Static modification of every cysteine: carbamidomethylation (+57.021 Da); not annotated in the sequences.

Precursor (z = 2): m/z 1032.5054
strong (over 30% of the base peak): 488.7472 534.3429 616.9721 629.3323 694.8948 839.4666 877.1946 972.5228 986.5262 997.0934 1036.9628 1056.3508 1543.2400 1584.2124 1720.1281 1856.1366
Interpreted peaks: y_6 (629.33); y_8 +PL (839.47); y_9 +F (986.53)
Assignment: VYGEQAEATEFPLPGVSNR
Probability: 60%

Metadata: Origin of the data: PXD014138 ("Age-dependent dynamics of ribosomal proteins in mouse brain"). The biological source of the sample is Mus musculus. Sample conditions: strain: CD-1 IGS. For digestion, trypsin was used. Which instrument? Orbitrap Fusion.